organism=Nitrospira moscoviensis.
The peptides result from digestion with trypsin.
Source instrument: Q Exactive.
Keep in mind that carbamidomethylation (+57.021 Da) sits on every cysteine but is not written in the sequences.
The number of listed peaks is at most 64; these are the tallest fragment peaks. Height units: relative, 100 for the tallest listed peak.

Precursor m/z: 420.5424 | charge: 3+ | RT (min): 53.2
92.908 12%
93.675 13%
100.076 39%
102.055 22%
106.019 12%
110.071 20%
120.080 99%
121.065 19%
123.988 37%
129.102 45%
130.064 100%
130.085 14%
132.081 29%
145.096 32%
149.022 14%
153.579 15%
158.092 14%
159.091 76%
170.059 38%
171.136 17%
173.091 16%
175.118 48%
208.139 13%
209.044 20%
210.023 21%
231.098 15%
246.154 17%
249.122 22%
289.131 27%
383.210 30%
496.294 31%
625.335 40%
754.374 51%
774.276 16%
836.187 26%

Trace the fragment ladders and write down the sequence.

The uncharged mass of the precursor at m/z 420.5424 (3+) is 1258.605 Da.

Reading the y ions from the C-terminus, with water plus a proton (19.018) as the start:
y1 175.118: +156.100 = R
y2 246.154: +71.036 = A
y3 383.210: +137.056 = H
y4 496.294: +113.084 = L/I
y5 625.335: +129.041 = E
y6 754.374: +129.039 = E
Step from the final y ion to the whole peptide (MH+): 505.24 = residues not identified by this step

Partial sequence: [505.24]EELHAR. L is written for L/I.

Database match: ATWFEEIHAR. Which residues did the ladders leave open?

505.24 = ATWF (calculated 505.233)
Its calculated mass is 1258.609 Da, and the precursor gives 1258.605.

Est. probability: 99%
Labelled peaks: Imm-F = 120.08, Imm-W = 159.09, y6 = 754.37, y1 = 175.12, y5 = 625.34, a2 = 145.10, y4 = 496.29, y3 = 383.21, Imm-E = 102.06, Imm-H = 110.07, y2 = 246.15, b2 = 173.09, y1-NH3 = 158.09